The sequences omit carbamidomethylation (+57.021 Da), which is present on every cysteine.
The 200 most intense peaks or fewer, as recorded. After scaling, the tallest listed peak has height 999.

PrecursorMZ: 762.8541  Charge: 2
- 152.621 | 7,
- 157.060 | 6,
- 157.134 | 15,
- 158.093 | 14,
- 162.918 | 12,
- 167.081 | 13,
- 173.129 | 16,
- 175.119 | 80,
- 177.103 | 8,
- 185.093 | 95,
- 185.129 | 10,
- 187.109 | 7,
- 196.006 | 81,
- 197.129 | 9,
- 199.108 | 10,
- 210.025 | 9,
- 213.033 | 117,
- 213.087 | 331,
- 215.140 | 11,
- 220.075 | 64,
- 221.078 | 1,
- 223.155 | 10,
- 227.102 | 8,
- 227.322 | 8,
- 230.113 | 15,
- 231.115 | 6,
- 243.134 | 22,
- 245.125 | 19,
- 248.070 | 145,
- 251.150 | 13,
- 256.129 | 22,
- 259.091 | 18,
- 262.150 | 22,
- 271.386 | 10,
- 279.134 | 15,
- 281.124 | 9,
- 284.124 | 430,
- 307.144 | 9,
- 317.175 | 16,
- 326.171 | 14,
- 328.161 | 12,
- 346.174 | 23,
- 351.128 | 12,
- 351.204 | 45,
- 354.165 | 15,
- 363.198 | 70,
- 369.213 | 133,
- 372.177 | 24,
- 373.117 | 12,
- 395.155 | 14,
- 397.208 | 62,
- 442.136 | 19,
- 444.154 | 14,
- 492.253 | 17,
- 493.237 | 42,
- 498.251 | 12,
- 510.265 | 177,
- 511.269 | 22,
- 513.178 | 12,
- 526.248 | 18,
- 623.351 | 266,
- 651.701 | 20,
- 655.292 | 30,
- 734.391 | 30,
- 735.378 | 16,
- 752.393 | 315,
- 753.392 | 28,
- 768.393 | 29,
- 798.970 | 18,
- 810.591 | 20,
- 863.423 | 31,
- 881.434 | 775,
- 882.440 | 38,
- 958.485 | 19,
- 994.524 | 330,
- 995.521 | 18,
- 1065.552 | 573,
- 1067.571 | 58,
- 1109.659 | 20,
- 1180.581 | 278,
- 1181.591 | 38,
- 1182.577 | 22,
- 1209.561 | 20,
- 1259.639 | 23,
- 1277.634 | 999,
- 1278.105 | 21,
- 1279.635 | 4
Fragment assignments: y1 at 175.119; y2 at 262.150; y3 at 363.198; y4 at 510.265; y5 at 623.351; y6 at 752.393; y7 at 881.434; y8 at 994.524; y9 at 1065.552; y10 at 1180.581; y11 at 1277.634; b2 at 248.070; y1-NH3 at 158.093; y2-NH3 at 245.125; y3-NH3 at 346.174; y4-H2O at 492.253; y4-NH3 at 493.237; y7-H2O at 863.423; b4-H2O at 442.136; b5-H2O at 513.178; a2 at 220.075; internal AI-CO at 157.134; internal PD-CO at 185.093; internal AI at 185.129; internal PD at 213.087; internal IE-CO at 215.140; internal IE at 243.134; internal EE at 259.091; internal PDA at 284.124; internal IEE-H2O at 354.165; internal IEE at 372.177; internal CPD at 373.117; internal PDAI at 397.208; internal CPDA at 444.154; internal PDAIE at 526.248; internal PDAIEE at 655.292; a2 M+1 at 221.078; y4 M+1 at 511.269; y6 M+1 at 753.392; y7 M+1 at 882.440; y8 M+1 at 995.521; y10 M+1 at 1181.591
Call: SCPDAIEEIFTSR (0.99)
Modifications: only the fixed ones
Molecular formula: C64H101N17O24S
Mass error: +0.7 ppm
Explained intensity: 85%
Cleavages seen: 11 of 12
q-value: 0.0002
Neutral mass: 1523.694 Da
Order taken from the database: S1-C2

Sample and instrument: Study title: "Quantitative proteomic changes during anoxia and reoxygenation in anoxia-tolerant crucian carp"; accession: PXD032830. Sample details: organism: Carassius carassius. Digestion enzyme: trypsin. Acquired on Q Exactive.